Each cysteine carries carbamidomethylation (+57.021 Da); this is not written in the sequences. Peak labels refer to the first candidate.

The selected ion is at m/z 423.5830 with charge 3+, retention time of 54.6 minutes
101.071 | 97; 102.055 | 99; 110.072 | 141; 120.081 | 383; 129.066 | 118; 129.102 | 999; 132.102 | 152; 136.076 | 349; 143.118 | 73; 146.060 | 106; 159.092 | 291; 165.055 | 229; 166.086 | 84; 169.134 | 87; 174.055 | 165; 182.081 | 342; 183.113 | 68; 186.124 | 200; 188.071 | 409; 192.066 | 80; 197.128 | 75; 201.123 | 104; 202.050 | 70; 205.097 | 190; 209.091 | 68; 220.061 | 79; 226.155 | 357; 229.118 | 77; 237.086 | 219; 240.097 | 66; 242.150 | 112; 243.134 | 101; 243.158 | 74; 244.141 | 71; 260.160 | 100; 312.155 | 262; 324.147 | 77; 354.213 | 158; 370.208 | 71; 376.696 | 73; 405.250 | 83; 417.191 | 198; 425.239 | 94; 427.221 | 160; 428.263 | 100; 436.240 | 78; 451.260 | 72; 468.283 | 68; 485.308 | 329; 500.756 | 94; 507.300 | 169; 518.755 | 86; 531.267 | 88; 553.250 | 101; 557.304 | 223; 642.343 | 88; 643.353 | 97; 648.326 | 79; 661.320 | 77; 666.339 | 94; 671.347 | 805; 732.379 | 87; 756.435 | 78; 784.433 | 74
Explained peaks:
y1 +L: 132.102
y2 +Q: 260.160
y4 +PK: 485.308
y4 2+: 243.158
b2 +SR: 244.141
b4 +IA: 428.263
b5 +E: 557.304
b6 +N: 671.347
b7 +L: 784.433
y2-H2O: 242.150
y2-NH3: 243.134
y4-NH3: 468.283
a6: 643.353
a7: 756.435
int(PKQ): 354.213
imm Q: 101.071
imm E: 102.055
Match: SRIAENLPKQL
ID confidence: near certain
Modified residues: none | Molecular formula: C55H97N17O17 | Precursor mass error: +1.8 ppm | Bond coverage: 7 of 10 | Protein: Zinc finger RNA-binding protein (ZFR, Q96KR1) | Observed mass: 1267.727 Da | Residues the ladder does not order: S1-R2, I3-A4, P8-K9

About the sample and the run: Taxonomy: Homo sapiens. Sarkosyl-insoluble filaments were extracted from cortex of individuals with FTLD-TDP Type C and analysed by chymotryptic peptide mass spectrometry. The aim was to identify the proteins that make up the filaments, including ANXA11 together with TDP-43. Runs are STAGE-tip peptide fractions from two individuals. Protein cleavage by chymotrypsin. Data were collected with HCD fragmentation on Q Exactive Plus.